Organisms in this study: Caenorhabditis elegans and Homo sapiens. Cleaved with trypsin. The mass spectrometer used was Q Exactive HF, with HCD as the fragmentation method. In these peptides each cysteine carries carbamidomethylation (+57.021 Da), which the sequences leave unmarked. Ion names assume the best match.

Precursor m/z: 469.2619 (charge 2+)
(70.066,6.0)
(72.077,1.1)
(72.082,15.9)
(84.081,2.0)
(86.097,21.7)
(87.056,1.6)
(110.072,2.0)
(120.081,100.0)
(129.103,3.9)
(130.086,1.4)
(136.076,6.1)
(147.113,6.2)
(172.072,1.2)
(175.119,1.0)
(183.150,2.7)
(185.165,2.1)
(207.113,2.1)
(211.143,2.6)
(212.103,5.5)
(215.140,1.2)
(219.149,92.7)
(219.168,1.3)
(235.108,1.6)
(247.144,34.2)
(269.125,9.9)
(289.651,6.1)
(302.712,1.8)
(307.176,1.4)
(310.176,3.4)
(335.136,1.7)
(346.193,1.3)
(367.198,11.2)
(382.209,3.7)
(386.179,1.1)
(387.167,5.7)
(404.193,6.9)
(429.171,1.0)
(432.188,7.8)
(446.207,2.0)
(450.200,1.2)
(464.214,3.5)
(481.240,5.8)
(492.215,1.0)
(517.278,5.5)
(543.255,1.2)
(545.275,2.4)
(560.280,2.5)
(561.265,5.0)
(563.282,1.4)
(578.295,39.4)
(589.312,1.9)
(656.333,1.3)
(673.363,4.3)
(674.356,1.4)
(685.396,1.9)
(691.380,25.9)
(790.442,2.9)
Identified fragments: P immonium 70.07; V immonium 72.08; K-NH3 immonium 84.08; L/I immonium 86.10; N immonium 87.06; F immonium 120.08; y1-H2O 129.10; y1-NH3 130.09; Y immonium 136.08; y1 147.11; int(NG) 172.07; int(LP-CO) 183.15; int(LP) 211.14; int(PN) 212.10; a2 219.15; b2 247.14; int(PNG) 269.13; y5^2+ 289.65; y2 310.18; int(NGY) 335.14; y6^2+ 346.19; y3 367.20; int(LPNG) 382.21; int(PNGY) 432.19; y4-NH3 464.21; y4 481.24; y5-NH3 561.27; y5 578.30; y6-NH3 674.36; y6 691.38; y7 790.44
Plausible peptides:
  FVLPNGYK (99%)
Modifications: none
Molecular formula: C46H68N10O11
Calculated monoisotopic mass: 936.5069 Da
Mass error: +2.5 ppm
Backbone bonds with an ion: 7 of 7
From protein: 60S ribosomal protein L32 (rpl-32, Q22716)
Position in protein: 67-74
Taxon: Caenorhabditis elegans
Neutral mass: 936.509 Da